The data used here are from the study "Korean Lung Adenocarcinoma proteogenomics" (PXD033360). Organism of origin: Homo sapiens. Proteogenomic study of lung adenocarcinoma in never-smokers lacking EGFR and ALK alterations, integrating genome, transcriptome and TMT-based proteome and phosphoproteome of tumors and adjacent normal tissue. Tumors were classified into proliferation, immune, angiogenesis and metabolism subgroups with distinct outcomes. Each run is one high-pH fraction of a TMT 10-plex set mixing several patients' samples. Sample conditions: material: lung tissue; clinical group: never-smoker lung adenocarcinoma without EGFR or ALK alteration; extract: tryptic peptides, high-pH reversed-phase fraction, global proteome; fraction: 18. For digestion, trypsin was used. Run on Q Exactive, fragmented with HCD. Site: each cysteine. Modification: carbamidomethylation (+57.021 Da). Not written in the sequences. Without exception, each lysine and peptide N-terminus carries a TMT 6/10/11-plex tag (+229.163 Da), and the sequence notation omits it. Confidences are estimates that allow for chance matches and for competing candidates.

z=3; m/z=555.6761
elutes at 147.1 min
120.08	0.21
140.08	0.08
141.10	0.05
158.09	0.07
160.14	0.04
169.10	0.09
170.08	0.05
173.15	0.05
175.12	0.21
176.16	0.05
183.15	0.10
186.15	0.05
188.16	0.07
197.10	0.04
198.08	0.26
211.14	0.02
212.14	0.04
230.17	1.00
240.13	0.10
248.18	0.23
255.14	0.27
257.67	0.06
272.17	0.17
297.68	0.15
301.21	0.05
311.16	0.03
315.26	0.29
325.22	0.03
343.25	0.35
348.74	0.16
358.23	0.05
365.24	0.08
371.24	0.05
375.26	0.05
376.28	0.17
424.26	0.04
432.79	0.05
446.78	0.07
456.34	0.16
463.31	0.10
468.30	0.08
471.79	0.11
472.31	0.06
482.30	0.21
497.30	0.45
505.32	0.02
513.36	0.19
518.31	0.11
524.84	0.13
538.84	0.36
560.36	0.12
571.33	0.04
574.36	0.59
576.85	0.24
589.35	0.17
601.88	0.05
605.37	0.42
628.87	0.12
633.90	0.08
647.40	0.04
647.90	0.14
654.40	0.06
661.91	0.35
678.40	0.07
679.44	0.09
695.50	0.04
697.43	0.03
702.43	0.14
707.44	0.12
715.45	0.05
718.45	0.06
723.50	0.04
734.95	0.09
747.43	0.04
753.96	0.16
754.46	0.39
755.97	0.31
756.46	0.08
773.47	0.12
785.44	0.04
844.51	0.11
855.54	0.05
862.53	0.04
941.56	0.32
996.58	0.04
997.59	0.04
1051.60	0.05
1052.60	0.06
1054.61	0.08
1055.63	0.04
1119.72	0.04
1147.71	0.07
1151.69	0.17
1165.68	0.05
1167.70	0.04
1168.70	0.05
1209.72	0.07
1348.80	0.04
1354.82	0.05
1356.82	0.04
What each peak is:
Imm-F	120.08
y1-17	158.09
y1	175.12
intact tag	230.17
internal-PAA	240.13
y2-17	255.14
b3^2	257.67
y2	272.17
b4-17^2	297.68
b1	301.21
b2	358.23
y3	371.24
internal-PAALA	424.26
b7^2	446.78
b8^2	482.30
b3-17	497.30
y4	518.31
b9^2	538.84
internal-PAALAF	571.33
b10^2	574.36
y5	589.35
b11^2	647.90
y12^2	654.40
b12^2	697.43
y6	702.43
b5-17	707.44
y7	773.47
y8	844.51
y9	941.56
a10	1119.72
b10	1147.71
y11	1151.69
Putative peptide: AGRPLPAALAFVPR
Probability correct: 0.99
Elemental formula: C75[13C]4H130N21[15N]O17; Calculated mass: 1664.0089 Da; Precursor error: -1.4 ppm; Intensity explained: 45%; Cleavages seen: 12 of 13; Protein match: E3 ubiquitin-protein ligase HECTD3 (HECTD3, Q5T447); Taxon: Homo sapiens; Order taken from the database: P4-L5